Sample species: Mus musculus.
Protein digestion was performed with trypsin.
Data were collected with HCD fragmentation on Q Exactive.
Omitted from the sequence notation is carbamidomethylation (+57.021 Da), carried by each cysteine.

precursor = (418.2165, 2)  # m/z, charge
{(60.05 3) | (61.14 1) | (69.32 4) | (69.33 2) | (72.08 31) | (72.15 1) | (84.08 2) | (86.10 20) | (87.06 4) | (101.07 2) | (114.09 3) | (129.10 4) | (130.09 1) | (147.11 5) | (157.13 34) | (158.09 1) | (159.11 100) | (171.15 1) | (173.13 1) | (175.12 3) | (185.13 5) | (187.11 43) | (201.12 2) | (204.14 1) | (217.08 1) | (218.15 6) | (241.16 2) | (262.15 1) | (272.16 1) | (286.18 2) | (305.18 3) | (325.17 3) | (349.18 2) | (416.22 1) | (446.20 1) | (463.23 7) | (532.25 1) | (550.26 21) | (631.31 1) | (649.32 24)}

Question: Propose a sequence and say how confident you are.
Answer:
- SVVSNSSR: 99%

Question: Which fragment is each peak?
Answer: 60.05 -> a1, 72.08 -> imm. V, 87.06 -> imm. N, 158.09 -> y1-17, 159.11 -> a2, 175.12 -> y1, 187.11 -> b2, 262.15 -> y2, 286.18 -> b3, 325.17 -> y6^2, 349.18 -> y3, 463.23 -> y4, 532.25 -> y5-18, 550.26 -> y5, 631.31 -> y6-18, 649.32 -> y6

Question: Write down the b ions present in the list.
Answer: b2 and b3.